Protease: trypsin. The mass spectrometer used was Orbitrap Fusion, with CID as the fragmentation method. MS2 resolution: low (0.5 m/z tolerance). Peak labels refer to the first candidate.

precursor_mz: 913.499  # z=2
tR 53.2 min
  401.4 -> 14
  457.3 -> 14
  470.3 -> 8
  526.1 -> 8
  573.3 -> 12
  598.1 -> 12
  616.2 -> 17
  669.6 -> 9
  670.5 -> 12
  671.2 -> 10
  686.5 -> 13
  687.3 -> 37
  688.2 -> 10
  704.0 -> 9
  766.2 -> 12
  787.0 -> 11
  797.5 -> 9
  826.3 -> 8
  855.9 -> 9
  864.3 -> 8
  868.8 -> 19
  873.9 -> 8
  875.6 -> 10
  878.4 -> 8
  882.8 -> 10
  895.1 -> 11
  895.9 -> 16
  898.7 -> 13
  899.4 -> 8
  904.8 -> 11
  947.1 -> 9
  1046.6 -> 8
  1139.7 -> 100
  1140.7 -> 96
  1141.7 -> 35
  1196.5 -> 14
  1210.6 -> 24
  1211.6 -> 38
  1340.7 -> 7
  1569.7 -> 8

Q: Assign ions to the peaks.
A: 401.4 y3 +LIR, 573.3 y5 +GD, 686.5 y6 +I, 1139.7 y11, 1210.6 y12 +A, 1569.7 y15 +ETE, 616.2 b5, 687.3 b6 +A, 826.3 b16 2+, 470.3 b4-NH3, 598.1 b5-H2O, 766.2 b7-H2O, 670.5 y13 2+ or b6-NH3, 904.8 precursor-H2O 2+, 688.2 b6 iso1

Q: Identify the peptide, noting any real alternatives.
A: KQETEAPGPTTIGDLIR (99%)